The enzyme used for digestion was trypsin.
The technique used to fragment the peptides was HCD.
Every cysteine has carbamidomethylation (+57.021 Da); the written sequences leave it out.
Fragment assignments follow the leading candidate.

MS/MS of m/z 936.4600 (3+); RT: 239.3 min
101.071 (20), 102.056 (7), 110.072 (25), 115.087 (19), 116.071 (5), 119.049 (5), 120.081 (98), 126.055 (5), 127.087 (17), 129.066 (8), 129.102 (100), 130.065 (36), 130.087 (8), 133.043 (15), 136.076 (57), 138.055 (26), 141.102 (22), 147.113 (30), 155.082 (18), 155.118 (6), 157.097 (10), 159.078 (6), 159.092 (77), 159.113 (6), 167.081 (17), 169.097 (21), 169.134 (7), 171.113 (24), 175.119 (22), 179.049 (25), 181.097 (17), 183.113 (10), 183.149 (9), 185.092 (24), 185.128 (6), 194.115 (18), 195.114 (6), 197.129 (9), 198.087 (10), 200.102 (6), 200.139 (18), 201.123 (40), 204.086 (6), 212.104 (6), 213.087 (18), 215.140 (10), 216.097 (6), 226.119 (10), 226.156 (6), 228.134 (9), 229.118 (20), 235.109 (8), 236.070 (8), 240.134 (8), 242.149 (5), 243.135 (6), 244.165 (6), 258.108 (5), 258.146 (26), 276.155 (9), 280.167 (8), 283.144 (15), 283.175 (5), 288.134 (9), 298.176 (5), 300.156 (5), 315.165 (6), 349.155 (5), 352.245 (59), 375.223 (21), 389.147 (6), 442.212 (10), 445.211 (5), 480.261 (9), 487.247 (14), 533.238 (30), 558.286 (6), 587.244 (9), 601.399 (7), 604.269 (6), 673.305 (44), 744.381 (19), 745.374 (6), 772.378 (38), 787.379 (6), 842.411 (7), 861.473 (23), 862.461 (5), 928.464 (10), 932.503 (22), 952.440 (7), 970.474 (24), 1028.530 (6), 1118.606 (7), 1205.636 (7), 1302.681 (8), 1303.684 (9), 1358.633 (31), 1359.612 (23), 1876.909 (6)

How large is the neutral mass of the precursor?
2806.358 Da, which is the difference m/z − 1.00728 multiplied by 3.

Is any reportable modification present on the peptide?
No, none.

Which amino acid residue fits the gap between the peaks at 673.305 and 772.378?
The difference is 99.073, which corresponds to valine (V), residue mass 99.068.

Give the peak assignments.
  147.113 y1 +K
  276.155 y2 +E
  375.223 y3 +V
  601.399 y5 +LL
  861.473 y7 +ME
  932.503 y8 +A
  1118.606 y9 +W
  1205.636 y10 +S
  1302.681 y11 +P
  229.118 b2 +DL
  389.147 b3 +C
  673.305 b5 +QR
  772.378 b6 +V
  970.474 b8 +PT
  1358.633 b11 +WSD
  129.102 y1-H2O
  130.087 y1-NH3
  258.146 y2-H2O
  201.123 a2
  744.381 a6
  280.167 VPT-H2O internal
  298.176 VPT internal
  445.211 AMEL internal
  587.244 PTWSD internal
  101.071 imm Q
  102.056 imm E
  120.081 imm F
  133.043 imm C(cam)
  159.092 imm W
  1303.684 y11 M+1

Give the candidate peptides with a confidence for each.
DLCQRVPTWSDFPSWAMELLVEK (confidence 99%)

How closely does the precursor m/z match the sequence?
The error is +4.4 ppm, given a calculated m/z of 936.4559.

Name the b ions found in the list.
b2, b3, b5, b6, b8 and b11.